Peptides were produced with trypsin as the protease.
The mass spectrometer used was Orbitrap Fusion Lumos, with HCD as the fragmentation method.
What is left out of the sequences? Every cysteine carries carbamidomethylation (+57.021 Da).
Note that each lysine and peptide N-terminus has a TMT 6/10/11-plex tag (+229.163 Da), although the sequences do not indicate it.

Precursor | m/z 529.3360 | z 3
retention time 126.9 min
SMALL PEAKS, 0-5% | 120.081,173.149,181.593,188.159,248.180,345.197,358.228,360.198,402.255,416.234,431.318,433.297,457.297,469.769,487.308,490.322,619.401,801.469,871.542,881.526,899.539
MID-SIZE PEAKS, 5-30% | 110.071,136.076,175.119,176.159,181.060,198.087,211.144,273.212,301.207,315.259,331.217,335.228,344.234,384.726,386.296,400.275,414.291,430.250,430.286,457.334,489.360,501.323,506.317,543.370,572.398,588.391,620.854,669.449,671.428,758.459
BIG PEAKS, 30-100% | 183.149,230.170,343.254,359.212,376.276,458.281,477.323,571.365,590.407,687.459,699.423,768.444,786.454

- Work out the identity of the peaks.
  y1 +K (376.276) | y2 +T (477.323) | y3 +L (590.407) | y4 +P (687.459) | y4++ (344.234) | b1 +E (359.212) | b2 +V (458.281) | b3 +L (571.365) | b4 +Q (699.423) | b5 +S (786.454) | b6 +L (899.539) | y3-H2O (572.398) | y4-H2O (669.449) | y4-H2O++ (335.228) | b5-H2O (768.444) | b6-H2O (881.526) | a1 (331.217) | a2 (430.286) | a3 (543.370) | a4 (671.428) | a5 (758.459) | a6 (871.542) | int(LP-CO) (183.149) | int(LP) (211.144) | cleaved tag (230.170)

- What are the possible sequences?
  EVLQSLPLTK, secure

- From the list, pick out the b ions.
  b1, b2, b3, b4, b5 and b6.

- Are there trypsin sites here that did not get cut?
  It has none.